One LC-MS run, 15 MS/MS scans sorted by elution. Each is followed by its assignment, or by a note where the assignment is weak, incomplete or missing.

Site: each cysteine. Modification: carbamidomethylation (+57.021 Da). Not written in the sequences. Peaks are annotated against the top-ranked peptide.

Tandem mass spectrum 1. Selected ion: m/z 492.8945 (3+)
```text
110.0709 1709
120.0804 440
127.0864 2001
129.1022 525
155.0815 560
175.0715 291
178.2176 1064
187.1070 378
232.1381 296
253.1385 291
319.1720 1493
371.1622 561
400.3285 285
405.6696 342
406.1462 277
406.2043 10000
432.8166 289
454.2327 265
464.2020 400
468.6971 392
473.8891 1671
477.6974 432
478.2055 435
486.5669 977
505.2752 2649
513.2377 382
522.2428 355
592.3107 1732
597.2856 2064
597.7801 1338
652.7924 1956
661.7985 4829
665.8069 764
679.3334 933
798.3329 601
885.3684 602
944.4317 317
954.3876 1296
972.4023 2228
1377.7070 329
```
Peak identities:
127.0864	a2
155.0815	b2
175.0715	int SS
187.1070	int SV
232.1381	y2
253.1385	y5^2
319.1720	y3
406.2043	y4
473.8891	y14^3
477.6974	b10-H2O^2
478.2055	b10-H2O^2 M+1
505.2752	y5
592.3107	y6
597.2856	y12^2
597.7801	y12^2 M+1
652.7924	y13-H2O^2
661.7985	y13^2
679.3334	y7
798.3329	b8
885.3684	b9
954.3876	b10-H2O
972.4023	b10
Ranked matches:
1) GPEARDGDSSVSSGR: almost certain
Bonds covered: 9 of 14
Neutral mass: 1475.662 Da

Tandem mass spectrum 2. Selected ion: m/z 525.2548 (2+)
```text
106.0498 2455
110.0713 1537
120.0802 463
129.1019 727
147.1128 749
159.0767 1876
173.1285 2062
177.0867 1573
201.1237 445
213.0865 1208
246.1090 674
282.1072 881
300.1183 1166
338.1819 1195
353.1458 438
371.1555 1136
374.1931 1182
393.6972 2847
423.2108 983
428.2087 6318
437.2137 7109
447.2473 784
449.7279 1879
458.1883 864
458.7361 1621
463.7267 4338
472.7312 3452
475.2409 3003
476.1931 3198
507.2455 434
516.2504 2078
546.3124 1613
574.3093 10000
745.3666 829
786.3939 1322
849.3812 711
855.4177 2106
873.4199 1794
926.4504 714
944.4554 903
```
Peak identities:
106.0498	y1
110.0713	immonium H
159.0767	y2-H2O
173.1285	a2
177.0867	y2
201.1237	b2
213.0865	int PD
246.1090	y3-H2O
282.1072	int PDS-H2O
300.1183	int PDS
338.1819	b3
371.1555	int PDSA
374.1931	int HHV
393.6972	b7^2
428.2087	b8-H2O^2
437.2137	b8^2
447.2473	a4
458.1883	y5-H2O
463.7267	b9-H2O^2
472.7312	b9^2
475.2409	b4
476.1931	y5
516.2504	parent-H2O^2
546.3124	a5
574.3093	b5
786.3939	b7
849.3812	y8
855.4177	b8-H2O
873.4199	b8
926.4504	b9-H2O
944.4554	b9
Ranked matches:
1) SLHHVPDSAS: almost certain
Bonds covered: 7 of 9
Neutral mass: 1048.495 Da

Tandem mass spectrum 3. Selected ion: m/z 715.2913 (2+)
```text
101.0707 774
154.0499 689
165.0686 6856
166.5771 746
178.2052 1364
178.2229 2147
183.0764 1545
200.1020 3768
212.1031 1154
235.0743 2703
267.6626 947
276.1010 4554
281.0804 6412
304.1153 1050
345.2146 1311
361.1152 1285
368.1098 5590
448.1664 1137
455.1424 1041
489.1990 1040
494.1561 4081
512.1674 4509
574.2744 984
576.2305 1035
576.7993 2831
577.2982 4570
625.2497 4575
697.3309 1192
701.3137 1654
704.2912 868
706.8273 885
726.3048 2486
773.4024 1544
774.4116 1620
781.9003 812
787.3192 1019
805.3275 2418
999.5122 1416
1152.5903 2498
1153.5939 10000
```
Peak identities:
101.0707	immonium Q
183.0764	b2-NH3
200.1020	b2
235.0743	int SM[Oxidation]
281.0804	y2
304.1153	y3-CH4SO
368.1098	y3
448.1664	y5-CH4SO
455.1424	y4
489.1990	b5
494.1561	y5-H2O
512.1674	y5
576.2305	b6
625.2497	y6
704.2912	b7
726.3048	y7
787.3192	b8-H2O
805.3275	b8
Ranked matches:
1) AQSDSSQTLGSSM[Oxidation]D: almost certain
Bonds covered: 9 of 13
Neutral mass: 1428.568 Da

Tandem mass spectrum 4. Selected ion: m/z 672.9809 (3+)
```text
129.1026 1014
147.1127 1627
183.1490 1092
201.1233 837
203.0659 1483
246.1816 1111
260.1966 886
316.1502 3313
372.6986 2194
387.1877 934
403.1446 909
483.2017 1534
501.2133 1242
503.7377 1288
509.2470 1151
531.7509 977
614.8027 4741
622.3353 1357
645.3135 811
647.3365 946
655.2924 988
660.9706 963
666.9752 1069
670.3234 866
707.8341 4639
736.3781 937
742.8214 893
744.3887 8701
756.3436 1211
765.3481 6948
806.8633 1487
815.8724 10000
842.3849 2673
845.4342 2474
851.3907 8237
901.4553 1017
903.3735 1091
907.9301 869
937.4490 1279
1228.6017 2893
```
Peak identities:
129.1026	y1-H2O
147.1127	y1
246.1816	y2
372.6986	y7^2
387.1877	int GTEV
509.2470	b5
622.3353	b6
647.3365	y6
666.9752	parent-H2O^3
736.3781	b7
742.8214	b14^2
744.3887	y7
845.4342	y8
Ranked matches:
1) LGNSHINSN[Deamidated]SM[Oxidation]TPNGTEVK: more likely than not
2) LGNSHIN[Deamidated]SNSM[Oxidation]TPNGTEVK: less likely
Neutral mass: 2015.921 Da

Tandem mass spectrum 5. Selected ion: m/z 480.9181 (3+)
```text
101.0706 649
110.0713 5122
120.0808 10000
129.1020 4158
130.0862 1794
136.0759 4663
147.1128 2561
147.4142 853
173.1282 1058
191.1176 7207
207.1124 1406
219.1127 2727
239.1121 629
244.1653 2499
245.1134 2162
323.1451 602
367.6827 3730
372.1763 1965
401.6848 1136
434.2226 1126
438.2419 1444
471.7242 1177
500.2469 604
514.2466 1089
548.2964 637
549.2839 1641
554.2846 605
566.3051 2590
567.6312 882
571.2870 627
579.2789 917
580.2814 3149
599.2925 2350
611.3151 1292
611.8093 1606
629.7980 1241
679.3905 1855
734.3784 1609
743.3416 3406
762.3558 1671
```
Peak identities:
101.0706	immonium Q
110.0713	immonium H
120.0808	immonium F
129.1020	y1-H2O
130.0862	y1-NH3
136.0759	immonium Y
147.1128	y1
191.1176	y3^2
207.1124	a2
244.1653	y2
323.1451	int QGH
438.2419	y4
549.2839	y5-NH3
566.3051	y5
599.2925	b5
679.3905	y6
762.3558	b6
Ranked matches:
1) FSHNLYLQGHPK: almost certain
Bonds covered: 7 of 11
Neutral mass: 1439.732 Da

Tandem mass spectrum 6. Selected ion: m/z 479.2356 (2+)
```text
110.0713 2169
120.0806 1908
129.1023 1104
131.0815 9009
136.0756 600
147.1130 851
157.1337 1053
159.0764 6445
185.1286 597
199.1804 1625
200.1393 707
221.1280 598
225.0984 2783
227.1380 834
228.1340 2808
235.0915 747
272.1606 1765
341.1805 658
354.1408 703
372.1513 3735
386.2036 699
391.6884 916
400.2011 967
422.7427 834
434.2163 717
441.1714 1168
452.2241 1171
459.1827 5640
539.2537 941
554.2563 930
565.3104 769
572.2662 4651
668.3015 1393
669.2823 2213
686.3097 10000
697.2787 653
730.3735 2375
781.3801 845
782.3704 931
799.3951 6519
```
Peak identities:
110.0713	immonium H
131.0815	a2
157.1337	int AL-CO
159.0764	b2
185.1286	int AL
200.1393	int LN-CO
225.0984	int SH
228.1340	int LN
235.0915	y2
272.1606	b3
354.1408	y3-H2O
372.1513	y3
386.2036	b4
391.6884	y7-NH3^2
400.2011	y7^2
441.1714	y4-H2O
452.2241	int NLSH
459.1827	y4
554.2563	y5-H2O
572.2662	y5
668.3015	y6-H2O
669.2823	y6-NH3
686.3097	y6
781.3801	y7-H2O
782.3704	y7-NH3
799.3951	y7
Ranked matches:
1) SALNLSHSE: almost certain
Bonds covered: 6 of 8
Neutral mass: 956.457 Da

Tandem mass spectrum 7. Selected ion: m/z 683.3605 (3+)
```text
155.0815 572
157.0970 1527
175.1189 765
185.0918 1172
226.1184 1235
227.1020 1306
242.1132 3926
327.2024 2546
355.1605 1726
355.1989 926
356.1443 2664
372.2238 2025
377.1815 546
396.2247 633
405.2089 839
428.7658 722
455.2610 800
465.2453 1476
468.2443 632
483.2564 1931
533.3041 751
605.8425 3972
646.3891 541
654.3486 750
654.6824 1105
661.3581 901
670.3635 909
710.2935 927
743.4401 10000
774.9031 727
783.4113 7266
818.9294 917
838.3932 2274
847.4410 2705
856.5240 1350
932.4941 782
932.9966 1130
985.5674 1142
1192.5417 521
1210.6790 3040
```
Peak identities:
155.0815	int PG
157.0970	a2
175.1189	y1
185.0918	b2
226.1184	int PQ
227.1020	int PE
242.1132	b3
327.2024	a4
355.1605	int EPQ
355.1989	b4
356.1443	int PEE
372.2238	y6^2
396.2247	int PGLGA
405.2089	y3
428.7658	y7^2
455.2610	a6
465.2453	b6-H2O
468.2443	int PQEI
483.2564	b6
533.3041	y4
605.8425	y10^2
646.3891	y5
654.3486	y18^3
654.6824	y18^3 M+1
661.3581	y11-H2O^2
670.3635	y11^2
710.2935	int PEEPQE
743.4401	y6
774.9031	y13-NH3^2
783.4113	y13^2
818.9294	y14^2
838.3932	b9
847.4410	y15^2
856.5240	y7
932.4941	y17^2
932.9966	y17^2 M+1
985.5674	y8
1192.5417	b12
1210.6790	y10
Ranked matches:
1) SPGLGAPEEPQEIPLKTER: almost certain
Bonds covered: 15 of 18
Neutral mass: 2047.060 Da

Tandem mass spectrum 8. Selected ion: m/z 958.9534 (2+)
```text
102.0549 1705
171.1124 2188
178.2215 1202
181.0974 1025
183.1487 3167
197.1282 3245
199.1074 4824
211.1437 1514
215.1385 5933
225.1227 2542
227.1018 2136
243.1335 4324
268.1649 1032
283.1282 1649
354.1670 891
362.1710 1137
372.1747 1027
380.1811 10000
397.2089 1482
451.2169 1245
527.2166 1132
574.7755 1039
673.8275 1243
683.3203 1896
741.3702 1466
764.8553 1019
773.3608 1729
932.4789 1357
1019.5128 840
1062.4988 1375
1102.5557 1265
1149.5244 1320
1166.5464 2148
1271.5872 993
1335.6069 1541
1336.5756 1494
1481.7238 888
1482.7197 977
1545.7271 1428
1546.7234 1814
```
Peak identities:
102.0549	a1
171.1124	int LG
181.0974	int PT-H2O
183.1487	int PL-CO
199.1074	int PT
211.1437	int PL
215.1385	a2
225.1227	b2-H2O
227.1018	int EP
243.1335	b2
268.1649	int PLG
283.1282	y2
354.1670	b3-H2O
362.1710	y3-H2O
372.1747	b3
380.1811	y3
397.2089	int EPLG
451.2169	b4-H2O
527.2166	y4
683.3203	int PHTLSM[Oxidation]
741.3702	y14-CH4SO^2
773.3608	y14^2
1062.4988	y9
1149.5244	y10
1271.5872	y12-CH4SO
1481.7238	y14-CH4SO
1482.7197	y14-CH4SO M+1
1545.7271	y14
1546.7234	y14 M+1
Ranked matches:
1) ELEPLGESPHTLSM[Oxidation]PTY: almost certain
Bonds covered: 7 of 16
Neutral mass: 1915.892 Da

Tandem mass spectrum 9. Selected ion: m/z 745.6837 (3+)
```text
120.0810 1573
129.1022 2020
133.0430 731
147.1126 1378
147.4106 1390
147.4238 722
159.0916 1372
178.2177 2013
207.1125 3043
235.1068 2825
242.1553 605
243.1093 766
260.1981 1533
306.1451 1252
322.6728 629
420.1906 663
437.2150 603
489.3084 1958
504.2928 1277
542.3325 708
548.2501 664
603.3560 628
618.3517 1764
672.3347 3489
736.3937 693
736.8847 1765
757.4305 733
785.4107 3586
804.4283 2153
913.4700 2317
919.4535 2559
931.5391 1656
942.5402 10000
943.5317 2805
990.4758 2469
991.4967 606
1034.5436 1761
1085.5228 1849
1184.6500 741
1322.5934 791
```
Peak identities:
129.1022	y1-H2O
133.0430	immonium C(cam)
147.1126	y1
159.0916	immonium W
243.1093	b4-NH3^2
260.1981	y2
489.3084	y4
618.3517	y5
672.3347	b6
757.4305	a7
785.4107	b7
804.4283	y6
913.4700	b8
919.4535	y7
990.4758	y8
1085.5228	b10
1322.5934	y11
Ranked matches:
1) TDERGILQGDCADWETQLK: almost certain
Bonds covered: 11 of 18
Neutral mass: 2234.029 Da

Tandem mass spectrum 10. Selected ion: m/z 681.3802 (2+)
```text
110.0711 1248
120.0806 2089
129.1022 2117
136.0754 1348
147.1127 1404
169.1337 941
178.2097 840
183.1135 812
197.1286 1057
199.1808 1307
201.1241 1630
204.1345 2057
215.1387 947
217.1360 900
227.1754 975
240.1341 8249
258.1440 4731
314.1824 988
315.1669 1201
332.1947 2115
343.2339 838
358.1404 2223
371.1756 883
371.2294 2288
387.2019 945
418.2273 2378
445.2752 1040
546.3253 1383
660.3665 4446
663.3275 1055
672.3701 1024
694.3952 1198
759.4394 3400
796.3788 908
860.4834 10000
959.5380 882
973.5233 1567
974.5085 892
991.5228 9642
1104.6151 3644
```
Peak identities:
129.1022	y1-H2O
147.1127	y1
183.1135	int SI-H2O
197.1286	int TL-H2O
199.1808	int IL-CO
201.1241	int SI
204.1345	y2
215.1387	int TL
227.1754	int IL
240.1341	b3-H2O
258.1440	b3
314.1824	y3-H2O
315.1669	y3-NH3
332.1947	y3
343.2339	a4
371.2294	b4
445.2752	y4
546.3253	y5
660.3665	y6
672.3701	parent-H2O^2
759.4394	y7
860.4834	y8
973.5233	y9-H2O
974.5085	y9-NH3
991.5228	y9
1104.6151	y10
Ranked matches:
1) GSILMTVNTLQGK: almost certain
Bonds covered: 10 of 12
Neutral mass: 1360.746 Da

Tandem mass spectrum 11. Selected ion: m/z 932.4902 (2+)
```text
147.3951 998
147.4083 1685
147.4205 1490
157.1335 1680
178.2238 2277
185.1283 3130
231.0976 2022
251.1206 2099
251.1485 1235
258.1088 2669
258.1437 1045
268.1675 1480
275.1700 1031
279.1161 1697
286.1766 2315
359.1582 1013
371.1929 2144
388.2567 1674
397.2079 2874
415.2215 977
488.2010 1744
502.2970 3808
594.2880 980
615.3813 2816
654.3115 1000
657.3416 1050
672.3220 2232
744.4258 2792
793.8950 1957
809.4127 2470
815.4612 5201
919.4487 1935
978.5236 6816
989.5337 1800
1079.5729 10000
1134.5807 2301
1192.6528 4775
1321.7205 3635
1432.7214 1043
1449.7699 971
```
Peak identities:
157.1335	a2
185.1283	b2
231.0976	int TE
258.1088	int EQ
258.1437	y2-NH3
268.1675	b3-H2O
275.1700	y2
286.1766	b3
359.1582	int TEQ
371.1929	int QEI
388.2567	y3
397.2079	b4-H2O
415.2215	b4
488.2010	int TEQE
502.2970	y4
615.3813	y5
654.3115	b6-H2O
672.3220	b6
744.4258	y6
815.4612	y7
978.5236	y8
1079.5729	y9
1192.6528	y10
1432.7214	y12-NH3
1449.7699	y12
Ranked matches:
1) LATEQEITYAELNLQK: almost certain
Bonds covered: 12 of 15
Neutral mass: 1862.966 Da

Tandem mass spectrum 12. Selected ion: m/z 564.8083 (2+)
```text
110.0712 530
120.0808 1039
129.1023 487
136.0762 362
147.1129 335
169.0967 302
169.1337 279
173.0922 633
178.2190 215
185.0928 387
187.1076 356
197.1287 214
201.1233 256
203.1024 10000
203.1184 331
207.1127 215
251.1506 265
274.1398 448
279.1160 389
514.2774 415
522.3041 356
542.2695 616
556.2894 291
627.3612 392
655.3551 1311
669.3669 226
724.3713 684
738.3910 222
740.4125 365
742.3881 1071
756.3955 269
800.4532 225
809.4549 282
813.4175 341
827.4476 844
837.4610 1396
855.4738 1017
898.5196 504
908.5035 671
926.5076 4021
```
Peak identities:
110.0712	immonium H
120.0808	immonium F
169.0967	b2-H2O
185.0928	y2-H2O
187.1076	b2
201.1233	int LS
203.1024	y2
251.1506	int HL
274.1398	y3
514.2774	a5
542.2695	b5
556.2894	parent-NH3^2
627.3612	a6
655.3551	b6
742.3881	b7
837.4610	b8-H2O
855.4738	b8
898.5196	a9
908.5035	b9-H2O
926.5076	b9
Ranked matches:
1) VSFAHLSLAPS: almost certain
Bonds covered: 6 of 10
Neutral mass: 1127.602 Da

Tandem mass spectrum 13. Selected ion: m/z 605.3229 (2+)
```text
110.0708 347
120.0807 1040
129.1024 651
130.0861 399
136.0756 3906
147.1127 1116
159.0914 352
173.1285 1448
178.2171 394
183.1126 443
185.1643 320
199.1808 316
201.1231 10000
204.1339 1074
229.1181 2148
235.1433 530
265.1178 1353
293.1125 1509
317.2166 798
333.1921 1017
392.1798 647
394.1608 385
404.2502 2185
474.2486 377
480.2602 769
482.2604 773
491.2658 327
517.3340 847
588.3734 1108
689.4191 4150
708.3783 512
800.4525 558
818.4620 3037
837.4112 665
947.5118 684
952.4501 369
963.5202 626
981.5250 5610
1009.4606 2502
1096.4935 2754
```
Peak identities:
129.1024	y1-H2O
130.0861	y1-NH3
136.0756	immonium Y
147.1127	y1
201.1231	a2
204.1339	y2
229.1181	b2
265.1178	int YE-CO
293.1125	int YE
317.2166	y3
392.1798	b3
394.1608	int YET
404.2502	y4
482.2604	y9-H2O^2
491.2658	y9^2
517.3340	y5
588.3734	y6
689.4191	y7
800.4525	y8-H2O
818.4620	y8
963.5202	y9-H2O
981.5250	y9
Ranked matches:
1) DIYETAISLGK: almost certain
Bonds covered: 9 of 10
Neutral mass: 1208.631 Da

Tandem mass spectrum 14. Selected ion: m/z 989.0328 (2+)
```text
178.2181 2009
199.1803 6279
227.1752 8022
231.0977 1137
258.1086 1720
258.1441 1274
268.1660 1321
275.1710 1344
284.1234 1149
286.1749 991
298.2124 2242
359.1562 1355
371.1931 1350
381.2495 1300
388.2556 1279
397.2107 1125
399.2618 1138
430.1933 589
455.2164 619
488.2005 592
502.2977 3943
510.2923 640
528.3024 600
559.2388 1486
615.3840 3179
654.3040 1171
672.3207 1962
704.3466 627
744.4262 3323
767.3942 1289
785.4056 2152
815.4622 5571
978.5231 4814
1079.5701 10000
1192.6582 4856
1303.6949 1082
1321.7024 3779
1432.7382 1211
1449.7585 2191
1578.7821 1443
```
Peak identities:
199.1803	a2
227.1752	b2
231.0977	int TE
258.1086	int EQ
258.1441	y2-NH3
268.1660	int LAT-H2O
275.1710	y2
286.1749	int LAT
298.2124	b3
359.1562	int TEQ
371.1931	int QEI
381.2495	b4-H2O
388.2556	y3
399.2618	b4
430.1933	int ATEQ
488.2005	int TEQE
502.2977	y4
510.2923	b5-H2O
528.3024	b5
615.3840	y5
744.4262	y6
767.3942	b7-H2O
785.4056	b7
815.4622	y7
978.5231	y8
1079.5701	y9
1192.6582	y10
1303.6949	y11-H2O
1321.7024	y11
1432.7382	y12-NH3
1449.7585	y12
Ranked matches:
1) ILATEQEITYAELNLQK: almost certain
Bonds covered: 14 of 16
Neutral mass: 1976.051 Da

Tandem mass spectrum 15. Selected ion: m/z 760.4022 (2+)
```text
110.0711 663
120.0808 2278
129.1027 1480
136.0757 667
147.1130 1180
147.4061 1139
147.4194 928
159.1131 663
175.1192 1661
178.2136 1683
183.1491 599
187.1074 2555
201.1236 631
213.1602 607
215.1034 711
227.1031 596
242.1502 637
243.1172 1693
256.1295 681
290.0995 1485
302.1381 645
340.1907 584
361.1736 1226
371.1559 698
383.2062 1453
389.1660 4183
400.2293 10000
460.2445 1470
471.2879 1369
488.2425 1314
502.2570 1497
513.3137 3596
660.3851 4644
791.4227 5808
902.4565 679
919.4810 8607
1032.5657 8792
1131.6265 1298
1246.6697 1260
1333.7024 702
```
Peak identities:
120.0808	immonium F
159.1131	a2
175.1192	y1
187.1074	b2
213.1602	int VL
215.1034	int DV
242.1502	int LQ
256.1295	b3-H2O
290.0995	int SSD
302.1381	int SDV
361.1736	a4
371.1559	b4-H2O
383.2062	y3-NH3
389.1660	b4
400.2293	y3
460.2445	y7^2
513.3137	y4
660.3851	y5
791.4227	y6
902.4565	y7-NH3
919.4810	y7
1032.5657	y8
1131.6265	y9
1246.6697	y10
1333.7024	y11
Ranked matches:
1) VSSDVLQMFLPQR: almost certain
Bonds covered: 10 of 12
Neutral mass: 1518.790 Da

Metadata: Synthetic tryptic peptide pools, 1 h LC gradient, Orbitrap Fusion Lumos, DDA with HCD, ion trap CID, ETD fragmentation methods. Recorded for this sample: run type: standard; material: synthetic tryptic peptide pool. Fragmentation mode: HCD. Source: synthetic peptides.